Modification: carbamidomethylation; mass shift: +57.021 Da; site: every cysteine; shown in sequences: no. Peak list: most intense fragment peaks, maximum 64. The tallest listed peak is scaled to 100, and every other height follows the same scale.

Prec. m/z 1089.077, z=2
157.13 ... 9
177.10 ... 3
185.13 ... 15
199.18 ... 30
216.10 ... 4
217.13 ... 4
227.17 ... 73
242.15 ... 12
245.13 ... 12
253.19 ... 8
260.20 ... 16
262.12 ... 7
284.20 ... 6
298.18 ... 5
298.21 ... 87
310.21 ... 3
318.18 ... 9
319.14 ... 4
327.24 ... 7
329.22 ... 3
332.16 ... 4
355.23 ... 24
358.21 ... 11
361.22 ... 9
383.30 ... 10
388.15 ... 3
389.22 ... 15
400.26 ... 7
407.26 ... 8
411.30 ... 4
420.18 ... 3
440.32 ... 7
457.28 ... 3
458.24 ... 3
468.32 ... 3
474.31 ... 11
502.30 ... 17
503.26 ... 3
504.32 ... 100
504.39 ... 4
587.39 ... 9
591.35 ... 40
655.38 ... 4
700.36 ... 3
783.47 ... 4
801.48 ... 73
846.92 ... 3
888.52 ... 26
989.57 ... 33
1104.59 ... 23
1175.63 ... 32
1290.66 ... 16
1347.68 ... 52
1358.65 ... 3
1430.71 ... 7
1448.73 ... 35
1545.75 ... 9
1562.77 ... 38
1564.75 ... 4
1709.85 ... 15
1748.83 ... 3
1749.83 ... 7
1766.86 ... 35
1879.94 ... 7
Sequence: LLALGFNTGDADTSPLSPFLK
Assignment confidence: very strong
Also possible: none
PTMs: none | Chemical formula: C100H157N23O31 | Theoretical neutral mass: 2176.1416 Da | Matched intensity: 89% | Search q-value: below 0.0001 | Protein: Importin N-terminal domain-containing protein (CHLRE_01g034000v5, A0A2K3E702) | Taxon: Chlamydomonas reinhardtii | Measured neutral mass: 2176.139 Da | Stretches of unproven order: P15-L16, L20-K21
Fragment matches: int(LA-CO) = 157.13, int(LA) = 185.13, a2 = 199.18, int(NT) = 216.10, int(PF-CO) = 217.13, b2 = 227.17, int(ALG) = 242.15, int(PF) = 245.13, y2 = 260.20, int(FN) = 262.12, int(SPL) = 298.18, b3 = 298.21, int(LGF) = 318.18, int(GFN) = 319.14, int(SPF) = 332.16, int(LALG) = 355.23, int(PFL) = 358.21, a4 = 383.30, int(NTGD) = 388.15, int(ALGF) = 389.22, y3 = 407.26, b4 = 411.30, a5 = 440.32, b5 = 468.32, y4 = 504.32, y5 = 591.35, int(PLSPFL) = 655.38, y7-H2O = 783.47, y7 = 801.48, y8 = 888.52, y9 = 989.57, y10 = 1104.59, y11 = 1175.63, y12 = 1290.66, y13 = 1347.68, b14-H2O = 1358.65, y14-H2O = 1430.71, y14 = 1448.73, y15-NH3 = 1545.75, y15 = 1562.77, y16 = 1709.85, y17-NH3 = 1749.83, y17 = 1766.86, y18 = 1879.94

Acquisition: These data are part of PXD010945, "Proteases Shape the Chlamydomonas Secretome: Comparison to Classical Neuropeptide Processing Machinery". Derived from Chlamydomonas reinhardtii. Soluble mating secretome separated by SDS-PAGE, gel slices in-gel digested with trypsin; nanoUPLC C18 reversed-phase, 3-35% acetonitrile gradient, Orbitrap Fusion DDA; Mascot search. Sample details: material: soluble secretome of mating gametes; extract: SDS-PAGE gel slice, tryptic digest. Protein cleavage by trypsin. The peptides were measured on Orbitrap Fusion.